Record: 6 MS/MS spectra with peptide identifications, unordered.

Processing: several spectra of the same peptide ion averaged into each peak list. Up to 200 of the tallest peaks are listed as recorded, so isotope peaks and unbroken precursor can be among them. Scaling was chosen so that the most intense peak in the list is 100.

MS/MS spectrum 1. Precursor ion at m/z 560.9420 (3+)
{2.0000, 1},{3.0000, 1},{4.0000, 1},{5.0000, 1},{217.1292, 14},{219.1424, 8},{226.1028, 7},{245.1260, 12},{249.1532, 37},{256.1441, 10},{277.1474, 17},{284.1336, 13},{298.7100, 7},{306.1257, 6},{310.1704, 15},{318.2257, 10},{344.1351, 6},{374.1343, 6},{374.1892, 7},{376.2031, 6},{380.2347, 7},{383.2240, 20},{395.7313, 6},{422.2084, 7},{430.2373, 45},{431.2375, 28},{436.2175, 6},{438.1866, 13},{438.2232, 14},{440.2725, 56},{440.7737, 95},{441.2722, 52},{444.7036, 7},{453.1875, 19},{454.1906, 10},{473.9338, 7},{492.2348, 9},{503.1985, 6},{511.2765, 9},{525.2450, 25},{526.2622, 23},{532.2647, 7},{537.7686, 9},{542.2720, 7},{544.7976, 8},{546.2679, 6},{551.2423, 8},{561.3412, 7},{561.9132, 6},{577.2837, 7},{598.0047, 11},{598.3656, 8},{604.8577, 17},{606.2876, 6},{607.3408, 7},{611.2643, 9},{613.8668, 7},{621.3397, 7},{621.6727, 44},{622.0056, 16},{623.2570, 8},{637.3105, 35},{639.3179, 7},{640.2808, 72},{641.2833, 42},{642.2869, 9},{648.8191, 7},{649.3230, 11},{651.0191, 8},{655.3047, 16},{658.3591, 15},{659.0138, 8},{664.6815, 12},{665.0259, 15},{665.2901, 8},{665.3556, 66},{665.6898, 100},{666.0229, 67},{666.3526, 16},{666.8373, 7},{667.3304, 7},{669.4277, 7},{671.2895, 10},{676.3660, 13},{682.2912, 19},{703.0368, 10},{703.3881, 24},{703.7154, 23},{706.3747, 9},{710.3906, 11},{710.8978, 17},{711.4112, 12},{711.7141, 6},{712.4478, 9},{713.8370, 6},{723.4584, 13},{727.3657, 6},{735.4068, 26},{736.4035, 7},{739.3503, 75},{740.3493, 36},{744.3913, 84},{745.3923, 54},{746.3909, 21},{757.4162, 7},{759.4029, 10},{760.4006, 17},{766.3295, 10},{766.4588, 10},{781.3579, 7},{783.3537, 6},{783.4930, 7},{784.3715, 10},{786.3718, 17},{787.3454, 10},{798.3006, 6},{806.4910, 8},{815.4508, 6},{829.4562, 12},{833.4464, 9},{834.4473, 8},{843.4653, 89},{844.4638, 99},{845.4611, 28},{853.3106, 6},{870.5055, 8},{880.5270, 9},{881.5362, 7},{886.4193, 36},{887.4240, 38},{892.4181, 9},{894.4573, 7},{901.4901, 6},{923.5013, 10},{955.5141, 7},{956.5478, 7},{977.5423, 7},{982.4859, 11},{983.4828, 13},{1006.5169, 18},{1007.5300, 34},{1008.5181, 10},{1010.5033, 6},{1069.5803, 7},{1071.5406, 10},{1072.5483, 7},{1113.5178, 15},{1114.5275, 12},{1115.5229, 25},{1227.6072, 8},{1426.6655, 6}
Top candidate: SAPEPEALFVDSQYK - 90%
Calculated mass: 1679.8043 Da
Intensity explained: 17%
Residues the ladder does not order: S1-E4, P5-E6, Y14-K15
Assigned peaks: 739.3503 -> y6, 640.2808 -> y5, 641.2833 -> y5 isotope, 887.4240 -> y7 isotope, 740.3493 -> y6 isotope, 886.4193 -> y7, 525.2450 -> y4, 682.2912 -> b7, 310.1704 -> y2, 438.2232 -> y3, 983.4828 -> y8-NH3 isotope, 649.3230 -> y11++ isotope, 982.4859 -> y8-NH3, 611.2643 -> b6, 642.2869 -> y5 2nd isotope, 623.2570 -> y5-NH3, 648.8191 -> y11++

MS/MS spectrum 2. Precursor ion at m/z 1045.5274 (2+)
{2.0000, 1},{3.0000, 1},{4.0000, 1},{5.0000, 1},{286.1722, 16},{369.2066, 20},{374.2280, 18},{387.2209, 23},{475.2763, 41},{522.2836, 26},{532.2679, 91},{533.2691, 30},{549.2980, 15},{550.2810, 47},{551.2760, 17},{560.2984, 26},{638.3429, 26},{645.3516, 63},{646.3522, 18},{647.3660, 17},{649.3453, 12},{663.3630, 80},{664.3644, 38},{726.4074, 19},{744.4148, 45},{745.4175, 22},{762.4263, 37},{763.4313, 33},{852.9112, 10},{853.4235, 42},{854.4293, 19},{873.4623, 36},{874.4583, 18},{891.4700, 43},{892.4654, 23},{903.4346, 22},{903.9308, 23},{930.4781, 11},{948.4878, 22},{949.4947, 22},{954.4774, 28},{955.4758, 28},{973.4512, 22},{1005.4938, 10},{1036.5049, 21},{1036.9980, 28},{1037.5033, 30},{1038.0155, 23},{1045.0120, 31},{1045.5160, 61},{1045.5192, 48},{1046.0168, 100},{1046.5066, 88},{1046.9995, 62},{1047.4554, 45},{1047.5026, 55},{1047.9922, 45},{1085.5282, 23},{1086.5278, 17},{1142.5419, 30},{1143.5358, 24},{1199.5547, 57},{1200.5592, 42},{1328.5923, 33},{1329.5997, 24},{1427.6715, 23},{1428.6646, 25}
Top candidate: TIATYIVEGGMTNTYTNIK - 99%
Calculated mass: 2089.0402 Da
Intensity explained: 81%
Residues the ladder does not order: T1-A3, N13-T14, N17-K19
Assigned peaks: 1046.0168 -> parent++ isotope, 532.2679 -> b5-H2O, 1046.5066 -> parent++ 2nd isotope, 663.3630 -> b6, 645.3516 -> b6-H2O, 1046.9995 -> parent++ 3rd isotope, 1045.5160 -> parent++, 1199.5547 -> y11, 550.2810 -> b5, 744.4148 -> b7-H2O, 891.4700 -> b8, 853.4235 -> y7, 1200.5592 -> y11 isotope, 475.2763 -> y4, 664.3644 -> b6 isotope, 762.4263 -> b7, 873.4623 -> b8-H2O, 1328.5923 -> y12, 763.4313 -> b7 isotope, 1142.5419 -> y10, 1037.5033 -> parent-H2O++ 2nd isotope, 533.2691 -> b5-H2O isotope, 1036.9980 -> parent-H2O++ isotope, 954.4774 -> y8, 955.4758 -> y8 isotope, 522.2836 -> a5, 638.3429 -> y5, 1428.6646 -> y13 isotope, 1143.5358 -> y10 isotope, 1329.5997 -> y12 isotope, 1085.5282 -> y9, 892.4654 -> b8 isotope, 1038.0155 -> parent-H2O++ 3rd isotope, 1427.6715 -> y13, 387.2209 -> b4, 745.4175 -> b7-H2O isotope, 948.4878 -> b9, 949.4947 -> b9 isotope, 1036.5049 -> parent-H2O++, 369.2066 -> b4-H2O, 854.4293 -> y7 isotope, 646.3522 -> b6-H2O isotope, 874.4583 -> b8-H2O isotope, 374.2280 -> y3, 551.2760 -> b5 isotope, 1086.5278 -> y9 isotope, 286.1722 -> b3, 930.4781 -> b9-H2O, 1005.4938 -> b10

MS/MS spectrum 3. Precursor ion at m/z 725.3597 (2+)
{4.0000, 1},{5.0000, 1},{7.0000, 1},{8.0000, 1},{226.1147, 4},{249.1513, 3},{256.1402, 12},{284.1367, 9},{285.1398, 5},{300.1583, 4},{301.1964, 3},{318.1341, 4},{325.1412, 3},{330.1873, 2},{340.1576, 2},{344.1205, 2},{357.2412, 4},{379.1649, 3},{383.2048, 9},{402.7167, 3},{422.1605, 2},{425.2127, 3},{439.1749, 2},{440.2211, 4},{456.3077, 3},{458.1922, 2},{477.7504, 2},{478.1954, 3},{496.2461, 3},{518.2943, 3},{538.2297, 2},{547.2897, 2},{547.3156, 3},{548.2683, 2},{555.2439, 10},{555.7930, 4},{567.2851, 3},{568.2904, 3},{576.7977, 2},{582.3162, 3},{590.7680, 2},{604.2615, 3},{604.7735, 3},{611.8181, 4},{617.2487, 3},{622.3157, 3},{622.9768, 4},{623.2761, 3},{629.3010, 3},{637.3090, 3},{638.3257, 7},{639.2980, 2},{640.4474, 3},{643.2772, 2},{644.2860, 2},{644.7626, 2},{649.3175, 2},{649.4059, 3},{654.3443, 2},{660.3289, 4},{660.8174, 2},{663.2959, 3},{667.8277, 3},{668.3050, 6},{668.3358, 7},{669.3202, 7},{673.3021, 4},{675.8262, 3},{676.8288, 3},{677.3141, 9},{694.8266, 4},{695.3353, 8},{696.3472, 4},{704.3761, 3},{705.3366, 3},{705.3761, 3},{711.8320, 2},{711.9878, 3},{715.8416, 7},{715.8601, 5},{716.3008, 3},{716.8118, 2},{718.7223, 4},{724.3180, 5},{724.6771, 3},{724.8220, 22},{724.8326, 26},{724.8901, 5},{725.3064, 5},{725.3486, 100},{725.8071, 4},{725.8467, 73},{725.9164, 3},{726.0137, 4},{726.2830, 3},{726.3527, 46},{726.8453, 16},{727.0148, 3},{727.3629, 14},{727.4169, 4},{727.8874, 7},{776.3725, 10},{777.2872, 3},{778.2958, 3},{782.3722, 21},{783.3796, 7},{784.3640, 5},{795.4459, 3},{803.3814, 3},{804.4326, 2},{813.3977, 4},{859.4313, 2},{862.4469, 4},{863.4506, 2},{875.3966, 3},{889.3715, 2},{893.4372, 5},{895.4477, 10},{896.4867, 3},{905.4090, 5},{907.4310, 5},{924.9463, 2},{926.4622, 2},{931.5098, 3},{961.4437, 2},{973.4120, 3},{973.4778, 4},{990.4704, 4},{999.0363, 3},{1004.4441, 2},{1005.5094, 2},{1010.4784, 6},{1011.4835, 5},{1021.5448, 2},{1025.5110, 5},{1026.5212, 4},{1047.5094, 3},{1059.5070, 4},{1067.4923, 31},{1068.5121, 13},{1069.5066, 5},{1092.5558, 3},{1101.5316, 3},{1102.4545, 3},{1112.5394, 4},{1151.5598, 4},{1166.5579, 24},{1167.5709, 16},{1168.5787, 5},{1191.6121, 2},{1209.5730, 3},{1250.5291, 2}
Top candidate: PWVGDLSGAAASYR - 99%
Calculated mass: 1448.7048 Da
Intensity explained: 47%
Residues the ladder does not order: Y13-R14
Assigned peaks: 725.3486 -> parent++, 725.8467 -> parent++ isotope, 1067.4923 -> y11, 1166.5579 -> y12, 782.3722 -> y8, 1167.5709 -> y12 isotope, 1068.5121 -> y11 isotope, 256.1402 -> a2, 895.4477 -> y9, 555.2439 -> b5, 284.1367 -> b2, 677.3141 -> y7-H2O, 383.2048 -> b3, 695.3353 -> y7, 668.3358 -> b6, 638.3257 -> y6, 783.3796 -> y8 isotope, 668.3050 -> y13-NH3++, 1010.4784 -> y10, 1069.5066 -> y11 2nd isotope, 1168.5787 -> y12 2nd isotope, 1011.4835 -> y10 isotope, 1025.5110 -> b11, 1112.5394 -> b12, 696.3472 -> y7 isotope, 440.2211 -> b4, 1026.5212 -> b11 isotope, 567.2851 -> y5, 676.8288 -> y13++, 425.2127 -> y3, 496.2461 -> y4, 667.8277 -> y13-H2O++, 716.8118 -> parent-NH3++, 458.1922 -> internal WVGD

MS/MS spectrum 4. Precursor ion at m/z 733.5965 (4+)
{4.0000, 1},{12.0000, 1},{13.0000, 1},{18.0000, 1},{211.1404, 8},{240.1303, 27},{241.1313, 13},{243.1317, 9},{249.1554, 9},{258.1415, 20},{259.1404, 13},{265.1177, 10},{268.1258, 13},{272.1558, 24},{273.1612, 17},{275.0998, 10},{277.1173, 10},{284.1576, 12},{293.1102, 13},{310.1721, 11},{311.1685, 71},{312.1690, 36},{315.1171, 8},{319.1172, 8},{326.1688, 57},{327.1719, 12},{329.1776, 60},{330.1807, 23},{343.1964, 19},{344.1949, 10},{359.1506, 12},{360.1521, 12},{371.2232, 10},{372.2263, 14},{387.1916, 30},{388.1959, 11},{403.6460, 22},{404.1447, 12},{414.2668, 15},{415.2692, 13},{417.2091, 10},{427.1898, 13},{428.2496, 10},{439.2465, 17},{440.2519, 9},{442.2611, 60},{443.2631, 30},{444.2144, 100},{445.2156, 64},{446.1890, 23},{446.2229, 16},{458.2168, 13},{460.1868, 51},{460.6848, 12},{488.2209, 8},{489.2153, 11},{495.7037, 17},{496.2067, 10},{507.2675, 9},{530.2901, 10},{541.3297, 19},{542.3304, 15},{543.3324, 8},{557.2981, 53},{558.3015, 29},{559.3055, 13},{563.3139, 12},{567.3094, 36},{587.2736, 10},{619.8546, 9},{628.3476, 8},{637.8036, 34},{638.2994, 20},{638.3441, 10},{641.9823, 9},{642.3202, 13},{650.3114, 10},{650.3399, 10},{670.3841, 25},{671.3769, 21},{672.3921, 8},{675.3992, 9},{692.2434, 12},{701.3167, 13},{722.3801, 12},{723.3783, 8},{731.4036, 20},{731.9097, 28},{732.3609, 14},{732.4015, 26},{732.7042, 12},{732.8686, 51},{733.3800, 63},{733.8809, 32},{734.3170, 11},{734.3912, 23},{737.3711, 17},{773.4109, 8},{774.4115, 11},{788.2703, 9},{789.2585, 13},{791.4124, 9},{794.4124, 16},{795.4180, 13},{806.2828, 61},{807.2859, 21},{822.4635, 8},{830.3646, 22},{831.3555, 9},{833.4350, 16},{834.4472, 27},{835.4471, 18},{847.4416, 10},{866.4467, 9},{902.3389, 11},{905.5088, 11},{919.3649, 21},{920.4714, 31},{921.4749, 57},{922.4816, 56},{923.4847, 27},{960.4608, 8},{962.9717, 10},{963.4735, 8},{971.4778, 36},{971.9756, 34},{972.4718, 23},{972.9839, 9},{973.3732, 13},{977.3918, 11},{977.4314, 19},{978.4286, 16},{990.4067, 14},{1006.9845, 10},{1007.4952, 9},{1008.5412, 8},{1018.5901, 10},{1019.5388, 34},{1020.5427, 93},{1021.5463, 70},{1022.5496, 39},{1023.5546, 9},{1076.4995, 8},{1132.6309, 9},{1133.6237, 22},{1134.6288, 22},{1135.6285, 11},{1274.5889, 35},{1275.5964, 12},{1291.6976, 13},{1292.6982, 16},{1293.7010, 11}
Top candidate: SSGSSGDNNLAPLDLQTPTVFENNYYK - 99%
Calculated mass: 2930.3570 Da
Intensity explained: 18%
Residues the ladder does not order: S1-S4, S5-N8, P12-T17, P18-T19, N24-Y25, Y26-K27
Assigned peaks: 806.2828 -> b9, 971.4778 -> y16++, 1274.5889 -> y10, 637.8036 -> y10++, 971.9756 -> y16++ isotope, 972.4718 -> y16++ 2nd isotope, 830.3646 -> y6, 807.2859 -> b9 isotope, 919.3649 -> b10, 638.2994 -> y10++ isotope, 977.4314 -> y7, 978.4286 -> y7 isotope, 990.4067 -> b11, 789.2585 -> b9-NH3, 973.3732 -> b11-NH3, 701.3167 -> y5, 1275.5964 -> y10 isotope, 692.2434 -> b8, 310.1721 -> y2, 489.2153 -> y7++, 902.3389 -> b10-NH3, 962.9717 -> y16-NH3++, 1006.9845 -> y17++, 587.2736 -> y4, 972.9839 -> y16++ 3rd isotope, 1007.4952 -> y17++ isotope, 788.2703 -> b9-H2O, 831.3555 -> y6 isotope, 319.1172 -> b4, 1076.4995 -> y8, 963.4735 -> y16-NH3++ isotope

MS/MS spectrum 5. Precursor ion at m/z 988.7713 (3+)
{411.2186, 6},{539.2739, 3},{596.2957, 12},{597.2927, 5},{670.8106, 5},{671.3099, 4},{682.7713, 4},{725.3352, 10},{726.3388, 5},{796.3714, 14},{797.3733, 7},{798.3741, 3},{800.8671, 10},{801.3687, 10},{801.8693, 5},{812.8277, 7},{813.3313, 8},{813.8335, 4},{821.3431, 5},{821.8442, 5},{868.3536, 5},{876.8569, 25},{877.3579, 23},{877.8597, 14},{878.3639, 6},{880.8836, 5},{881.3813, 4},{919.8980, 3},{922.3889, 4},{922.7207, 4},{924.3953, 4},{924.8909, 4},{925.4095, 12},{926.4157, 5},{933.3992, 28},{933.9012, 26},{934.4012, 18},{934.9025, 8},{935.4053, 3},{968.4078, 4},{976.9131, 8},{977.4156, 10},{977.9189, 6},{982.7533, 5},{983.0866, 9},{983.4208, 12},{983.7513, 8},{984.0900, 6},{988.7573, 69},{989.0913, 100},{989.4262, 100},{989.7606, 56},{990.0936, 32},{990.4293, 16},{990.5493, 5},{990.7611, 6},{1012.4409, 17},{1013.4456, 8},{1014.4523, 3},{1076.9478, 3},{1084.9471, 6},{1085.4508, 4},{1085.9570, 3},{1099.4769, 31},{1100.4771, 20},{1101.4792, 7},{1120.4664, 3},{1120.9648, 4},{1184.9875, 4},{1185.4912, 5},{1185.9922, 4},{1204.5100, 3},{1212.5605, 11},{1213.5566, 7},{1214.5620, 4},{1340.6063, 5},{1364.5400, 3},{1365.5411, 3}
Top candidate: SISPQEHYFDC(cam)PYQISSEAEGQTYK - 99%
Calculated mass: 2963.2920 Da
Intensity explained: 89%
Residues the ladder does not order: S1-D10, P12-Y13, T23-K25
Assigned peaks: 989.0913 -> parent+++ isotope, 989.4262 -> parent+++ 2nd isotope, 988.7573 -> parent+++, 989.7606 -> parent+++ 3rd isotope, 1099.4769 -> y10, 933.3992 -> b15++, 933.9012 -> b15++ isotope, 876.8569 -> b14++, 877.3579 -> b14++ isotope, 1100.4771 -> y10 isotope, 934.4012 -> b15++ 2nd isotope, 1012.4409 -> y9, 796.3714 -> y7, 877.8597 -> b14++ 2nd isotope, 983.4208 -> parent-H2O+++ 2nd isotope, 596.2957 -> y5, 925.4095 -> y8, 1212.5605 -> y11, 725.3352 -> y6, 977.4156 -> b16++ isotope, 801.3687 -> y14++ isotope, 800.8671 -> y14++, 983.0866 -> parent-H2O+++ isotope, 983.7513 -> parent-H2O+++ 3rd isotope, 934.9025 -> b15++ 3rd isotope, 1013.4456 -> y9 isotope, 976.9131 -> b16++, 813.3313 -> b13++ isotope, 812.8277 -> b13++, 1101.4792 -> y10 2nd isotope, 1213.5566 -> y11 isotope, 797.3733 -> y7 isotope, 411.2186 -> y3, 878.3639 -> b14++ 3rd isotope, 977.9189 -> b16++ 2nd isotope, 1084.9471 -> b18++, 880.8836 -> y15++, 670.8106 -> y12++, 726.3388 -> y6 isotope, 1340.6063 -> y12, 982.7533 -> parent-H2O+++, 801.8693 -> y14++ 2nd isotope, 1185.4912 -> b20++ isotope, 926.4157 -> y8 isotope, 597.2927 -> y5 isotope, 968.4078 -> b16-NH3++, 1184.9875 -> b20++, 1085.4508 -> b18++ isotope, 671.3099 -> y12++ isotope, 881.3813 -> y15++ isotope, 1120.9648 -> b19++ isotope, 682.7713 -> b11++, 1185.9922 -> b20++ 2nd isotope, 813.8335 -> b13++ 2nd isotope, 1214.5620 -> y11 2nd isotope, 1120.4664 -> b19++, 539.2739 -> y4, 798.3741 -> y7 2nd isotope, 1085.9570 -> b18++ 2nd isotope, 1365.5411 -> b11 isotope, 1014.4523 -> y9 2nd isotope, 1364.5400 -> b11, 1204.5100 -> b10

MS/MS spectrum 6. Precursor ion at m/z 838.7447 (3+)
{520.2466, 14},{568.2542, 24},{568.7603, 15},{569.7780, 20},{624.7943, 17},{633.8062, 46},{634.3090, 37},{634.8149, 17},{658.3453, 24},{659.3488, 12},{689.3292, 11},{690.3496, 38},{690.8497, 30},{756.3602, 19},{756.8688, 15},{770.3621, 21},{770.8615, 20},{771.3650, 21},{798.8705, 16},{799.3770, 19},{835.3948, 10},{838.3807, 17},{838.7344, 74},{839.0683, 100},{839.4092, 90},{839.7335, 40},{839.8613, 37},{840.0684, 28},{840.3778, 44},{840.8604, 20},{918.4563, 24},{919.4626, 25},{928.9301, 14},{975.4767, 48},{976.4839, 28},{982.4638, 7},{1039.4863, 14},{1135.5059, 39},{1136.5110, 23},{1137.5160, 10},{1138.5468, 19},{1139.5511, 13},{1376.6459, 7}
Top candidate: RHPSEDLFGVQIC(cam)GPYPDTVAR - 90%
Calculated mass: 2513.2121 Da
Intensity explained: 84%
Residues the ladder does not order: R1-L7, P15-Y16, P17-R22
Assigned peaks: 839.0683 -> parent+++ isotope, 839.4092 -> parent+++ 2nd isotope, 838.7344 -> parent+++, 975.4767 -> y9, 633.8062 -> b11++, 839.7335 -> parent+++ 3rd isotope, 1135.5059 -> y10, 690.3496 -> b12++, 634.3090 -> b11++ isotope, 690.8497 -> b12++ isotope, 976.4839 -> y9 isotope, 919.4626 -> y8 isotope, 568.2542 -> y10++, 918.4563 -> y8, 658.3453 -> y6, 1136.5110 -> y10 isotope, 770.3621 -> b13++, 771.3650 -> b13++ 2nd isotope, 770.8615 -> b13++ isotope, 569.7780 -> b10++, 1138.5468 -> b10, 799.3770 -> b14++ isotope, 624.7943 -> y11++, 634.8149 -> b11++ 2nd isotope, 798.8705 -> b14++, 568.7603 -> y10++ isotope, 520.2466 -> b9++, 928.9301 -> b16++, 1039.4863 -> b9, 1139.5511 -> b10 isotope, 659.3488 -> y6 isotope, 1137.5160 -> y10 2nd isotope, 835.3948 -> b7, 1376.6459 -> y12, 982.4638 -> b8

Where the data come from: Derived from Zea mays. Acquired with CID fragmentation.